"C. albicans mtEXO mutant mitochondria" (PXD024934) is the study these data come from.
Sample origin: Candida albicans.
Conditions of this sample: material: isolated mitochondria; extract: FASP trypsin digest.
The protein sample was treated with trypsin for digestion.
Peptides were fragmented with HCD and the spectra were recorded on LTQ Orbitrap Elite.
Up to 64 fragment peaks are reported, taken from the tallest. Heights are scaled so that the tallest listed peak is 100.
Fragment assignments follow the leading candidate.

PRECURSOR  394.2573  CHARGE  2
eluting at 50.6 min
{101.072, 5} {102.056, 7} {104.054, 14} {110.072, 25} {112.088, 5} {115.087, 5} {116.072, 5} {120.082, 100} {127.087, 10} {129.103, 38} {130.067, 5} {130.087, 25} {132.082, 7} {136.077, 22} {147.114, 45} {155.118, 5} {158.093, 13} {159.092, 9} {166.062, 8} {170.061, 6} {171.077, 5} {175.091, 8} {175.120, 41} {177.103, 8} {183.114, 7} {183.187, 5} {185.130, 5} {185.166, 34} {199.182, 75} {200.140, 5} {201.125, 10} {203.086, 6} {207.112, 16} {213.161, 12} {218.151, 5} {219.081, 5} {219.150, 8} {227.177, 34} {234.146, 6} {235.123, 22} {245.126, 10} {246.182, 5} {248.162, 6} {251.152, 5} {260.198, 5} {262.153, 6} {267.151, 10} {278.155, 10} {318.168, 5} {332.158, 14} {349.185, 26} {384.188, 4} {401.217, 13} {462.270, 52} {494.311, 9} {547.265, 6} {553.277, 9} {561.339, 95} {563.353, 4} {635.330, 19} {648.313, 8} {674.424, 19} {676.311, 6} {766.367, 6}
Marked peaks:
R-NH3 immonium: 112.088
y1-NH3: 158.093
y1: 175.120
a2: 199.182
b2: 227.177
y2-NH3: 245.126
y2: 262.153
y3-NH3: 332.158
y3: 349.185
y4: 462.270
y5: 561.339
y6: 674.424
Possible peptides:
  LLVISSR, probability 99%
Chemical formula: C35H66N10O10 | Calculated monoisotopic mass: 786.4963 Da | Bond coverage: 6 of 6 | From protein: Csi2p (CSI2, A0A1D8PFE1) | Taxon: Candida albicans | Measured neutral mass: 786.500 Da | Order taken from the database: none